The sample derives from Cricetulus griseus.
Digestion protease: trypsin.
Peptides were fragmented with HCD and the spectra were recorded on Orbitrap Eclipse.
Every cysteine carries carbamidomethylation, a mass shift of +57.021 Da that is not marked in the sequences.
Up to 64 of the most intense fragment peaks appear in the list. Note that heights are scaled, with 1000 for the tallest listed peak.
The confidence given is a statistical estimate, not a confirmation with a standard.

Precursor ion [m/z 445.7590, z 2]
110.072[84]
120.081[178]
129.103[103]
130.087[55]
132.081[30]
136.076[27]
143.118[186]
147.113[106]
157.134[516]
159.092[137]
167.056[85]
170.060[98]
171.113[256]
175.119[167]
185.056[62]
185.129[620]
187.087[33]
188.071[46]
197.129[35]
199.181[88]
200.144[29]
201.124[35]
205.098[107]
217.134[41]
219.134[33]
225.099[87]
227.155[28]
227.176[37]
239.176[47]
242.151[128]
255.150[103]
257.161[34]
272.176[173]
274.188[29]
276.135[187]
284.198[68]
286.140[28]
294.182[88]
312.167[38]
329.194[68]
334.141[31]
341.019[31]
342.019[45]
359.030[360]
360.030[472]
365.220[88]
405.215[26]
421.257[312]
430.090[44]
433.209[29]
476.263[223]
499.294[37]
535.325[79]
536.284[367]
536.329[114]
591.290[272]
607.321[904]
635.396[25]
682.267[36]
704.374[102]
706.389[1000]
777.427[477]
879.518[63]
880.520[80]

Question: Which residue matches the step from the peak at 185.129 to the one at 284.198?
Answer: Taking the difference yields 99.069, in agreement with valine (V), residue mass 99.068.

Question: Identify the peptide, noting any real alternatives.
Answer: LAVADFVR (prob. 99%)

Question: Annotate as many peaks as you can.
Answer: imm. F at 120.081; internal AV-CO at 143.118; a2 at 157.134; internal AV at 171.113; y1 at 175.119; b2 at 185.129; internal AVA at 242.151; y2-NH3 at 257.161; y2 at 274.188; b3 at 284.198; internal VAD at 286.140; internal ADF at 334.141; y3 at 421.257; internal VADF at 433.209; y4 at 536.284; y5 at 607.321; y6 at 706.389; y7 at 777.427
Probable co-eluting peptide: WIDFPGR, 2+, precursor 445.73. Ions: y3 at 329.194; y4 at 476.263; y5 at 591.290; y6 at 704.374